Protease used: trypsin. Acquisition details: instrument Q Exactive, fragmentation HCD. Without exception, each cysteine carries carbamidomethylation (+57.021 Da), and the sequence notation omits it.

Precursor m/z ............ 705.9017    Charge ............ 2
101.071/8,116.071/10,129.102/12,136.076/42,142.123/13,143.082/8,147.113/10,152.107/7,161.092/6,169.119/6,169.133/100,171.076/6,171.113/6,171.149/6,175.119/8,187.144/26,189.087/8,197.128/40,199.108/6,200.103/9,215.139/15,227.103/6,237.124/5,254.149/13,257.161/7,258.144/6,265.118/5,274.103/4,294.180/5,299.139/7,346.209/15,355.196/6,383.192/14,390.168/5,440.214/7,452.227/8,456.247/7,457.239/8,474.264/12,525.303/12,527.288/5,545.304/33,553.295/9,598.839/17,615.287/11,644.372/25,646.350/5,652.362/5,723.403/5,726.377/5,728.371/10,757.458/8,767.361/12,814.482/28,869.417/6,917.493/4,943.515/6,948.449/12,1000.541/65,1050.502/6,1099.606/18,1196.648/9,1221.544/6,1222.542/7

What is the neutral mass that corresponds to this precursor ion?
A neutral mass of 1409.789 Da follows from (m/z − 1.00728) × 2.

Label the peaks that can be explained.
1000.541 → y10
197.128 → b2-H2O
545.304 → y5
814.482 → y8
187.144 → a2
644.372 → y6
1099.606 → y11
598.839 → y12^2
346.209 → y3
215.139 → b2
383.192 → int(PVGE)
254.149 → int(PVG)
129.102 → y1-H2O
474.264 → y4
147.113 → y1
200.103 → int(AQ)
1196.648 → y12
553.295 → int(PVGEGI)
457.239 → y4-NH3
757.458 → y7
101.071 → Imm-Q
440.214 → int(PVGEG)
257.161 → y2-H2O
258.144 → y2-NH3
199.108 → int(TP)
355.196 → int(TPVG)
171.113 → int(GI)
943.515 → y9
294.180 → b3-H2O

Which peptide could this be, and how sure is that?
LTPVGEGIVAQAQK
Posterior probability: 99%
Runners-up: nothing close

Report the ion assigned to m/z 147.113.
m/z 147.113 is assigned as y1, that is, the last residue (K), charge 1+.

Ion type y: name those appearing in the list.
y1, y3, y4, y5, y6, y7, y8, y9, y10, y11 and y12.